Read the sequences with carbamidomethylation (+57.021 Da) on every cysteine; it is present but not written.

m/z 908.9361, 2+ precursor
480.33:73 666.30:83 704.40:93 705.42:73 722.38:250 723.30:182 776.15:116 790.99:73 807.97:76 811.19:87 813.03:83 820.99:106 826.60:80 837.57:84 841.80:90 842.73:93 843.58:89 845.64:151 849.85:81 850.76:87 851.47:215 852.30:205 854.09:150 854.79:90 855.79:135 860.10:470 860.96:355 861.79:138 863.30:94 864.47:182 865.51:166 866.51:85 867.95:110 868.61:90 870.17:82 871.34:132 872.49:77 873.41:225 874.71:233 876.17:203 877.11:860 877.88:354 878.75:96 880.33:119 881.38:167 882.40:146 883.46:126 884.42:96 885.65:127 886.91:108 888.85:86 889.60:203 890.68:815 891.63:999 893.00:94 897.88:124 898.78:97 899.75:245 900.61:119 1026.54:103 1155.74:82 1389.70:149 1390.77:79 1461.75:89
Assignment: SPTAASM[Oxidation]ESYTLEGTKK (very likely)
Explained intensity: 4% | Bonds covered: 3 of 16 | Source protein: Uncharacterized protein (CHLRE_01g051500v5, A8HNG8) | Organism: Chlamydomonas reinhardtii
Fragment matches: {"y(12)": 1389.70, "y(9)": 1026.54, "y(10)": 1155.74, "y(12) isotope": 1390.77, "y(15)-H2O++": 807.97}

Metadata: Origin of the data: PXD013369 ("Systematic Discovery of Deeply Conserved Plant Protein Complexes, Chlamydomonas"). The material is from Chlamydomonas reinhardtii. Peptides were produced with trypsin as the protease. Fragmentation used: CID. Expect fragment mass errors of up to 0.5 m/z.